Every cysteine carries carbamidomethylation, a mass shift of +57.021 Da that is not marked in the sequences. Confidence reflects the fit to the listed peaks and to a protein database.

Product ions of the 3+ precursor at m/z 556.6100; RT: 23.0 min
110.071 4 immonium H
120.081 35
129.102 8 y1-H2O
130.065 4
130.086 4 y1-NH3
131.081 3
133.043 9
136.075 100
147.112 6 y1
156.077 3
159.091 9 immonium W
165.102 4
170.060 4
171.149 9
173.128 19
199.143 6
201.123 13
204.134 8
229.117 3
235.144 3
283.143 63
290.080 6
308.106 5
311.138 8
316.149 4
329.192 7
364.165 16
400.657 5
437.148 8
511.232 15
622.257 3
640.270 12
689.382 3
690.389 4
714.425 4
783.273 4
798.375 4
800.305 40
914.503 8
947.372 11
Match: WSDLDVNQHVNNVK [60%]
Measured neutral mass: 1666.808 Da
Probably mixed in: YFCEFCGK, 2+, precursor 555.72. Ions: 204.13 -> y2, 311.14 -> b2, 364.17 -> y3, 511.23 -> y4, 800.31 -> y6, 947.37 -> y7

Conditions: The specimen is from Arabidopsis thaliana. Experimental condition: material: anthers; time: flower stage 12-15; genotype: wild type; extract: anti-FLAG immunoprecipitation. Digestion: trypsin. Data were collected with HCD fragmentation on LTQ.